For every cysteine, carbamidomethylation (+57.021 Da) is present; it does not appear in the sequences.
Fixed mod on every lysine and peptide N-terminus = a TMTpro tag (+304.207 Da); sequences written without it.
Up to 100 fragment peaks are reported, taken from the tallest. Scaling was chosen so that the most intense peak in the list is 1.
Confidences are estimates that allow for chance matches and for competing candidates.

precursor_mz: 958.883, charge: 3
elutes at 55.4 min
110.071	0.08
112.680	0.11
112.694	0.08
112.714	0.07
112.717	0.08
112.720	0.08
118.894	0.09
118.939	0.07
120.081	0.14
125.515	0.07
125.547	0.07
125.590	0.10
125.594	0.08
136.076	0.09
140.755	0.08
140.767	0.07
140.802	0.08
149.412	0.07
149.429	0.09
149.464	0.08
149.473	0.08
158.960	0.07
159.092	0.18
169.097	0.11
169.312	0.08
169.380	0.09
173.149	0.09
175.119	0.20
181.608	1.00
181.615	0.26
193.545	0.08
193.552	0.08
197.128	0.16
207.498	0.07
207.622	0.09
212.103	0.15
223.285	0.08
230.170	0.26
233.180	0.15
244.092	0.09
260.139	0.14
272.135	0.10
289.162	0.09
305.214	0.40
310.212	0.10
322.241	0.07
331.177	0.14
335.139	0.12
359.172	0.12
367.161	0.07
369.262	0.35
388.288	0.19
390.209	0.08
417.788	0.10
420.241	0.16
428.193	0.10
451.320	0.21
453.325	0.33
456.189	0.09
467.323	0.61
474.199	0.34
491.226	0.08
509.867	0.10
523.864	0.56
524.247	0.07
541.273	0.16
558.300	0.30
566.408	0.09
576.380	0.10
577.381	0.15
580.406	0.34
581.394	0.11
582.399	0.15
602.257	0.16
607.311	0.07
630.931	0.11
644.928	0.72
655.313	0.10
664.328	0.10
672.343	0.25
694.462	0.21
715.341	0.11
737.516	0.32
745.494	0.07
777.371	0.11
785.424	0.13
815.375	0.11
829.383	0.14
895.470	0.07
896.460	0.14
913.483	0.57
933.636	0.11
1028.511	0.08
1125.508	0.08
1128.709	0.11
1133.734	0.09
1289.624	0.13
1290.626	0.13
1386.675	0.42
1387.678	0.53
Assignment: KPVILEVTPGGFDQINPATNR
Confidence in the match: confident
Mods: only the fixed ones
Elemental formula: C117[13C]14H214N30[15N]4O37
Bonds covered: 17 of 20
From protein: DnaJ homolog subfamily C member 13 (DNAJC13, O75165)
Position in protein: 126-146
Species: Homo sapiens
Precursor neutral mass: 2873.627 Da
Order taken from the database: G10-F12, P17-A18
Peak assignments: 120.081 is Imm-F; 175.119 is y_1; 212.103 is PGG internal; 272.135 is y_2-NH3; 289.162 is y_2; 305.214 is whole tag; 310.212 is PVI internal; 359.172 is PGGF internal; 369.262 is b_1^2+; 390.209 is y_3; 417.788 is b_2^2+; 467.323 is b_3^2+; 474.199 is PGGFD internal; 523.864 is b_4^2+; 541.273 is y_5-NH3; 558.300 is y_5; 580.406 is b_5^2+; 602.257 is PGGFDQ internal; 644.928 is b_6^2+; 655.313 is y_6-NH3; 672.343 is y_6; 694.462 is b_7^2+; 737.516 is b_1; 785.424 is y_7; 895.470 is y_8-H2O; 896.460 is y_8-NH3; 913.483 is y_8; 933.636 is b_3; 1028.511 is y_9; 1289.624 is y_12; 1290.626 is y_12 isotope; 1386.675 is y_13; 1387.678 is y_13 isotope

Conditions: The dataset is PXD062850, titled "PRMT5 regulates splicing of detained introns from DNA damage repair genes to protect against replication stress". Organism(s): Homo sapiens. Sample details: material: Merkel cell carcinoma cells. The enzyme used for digestion was trypsin. The peptide ions were fragmented by HCD; the mass spectrometer was Orbitrap Eclipse.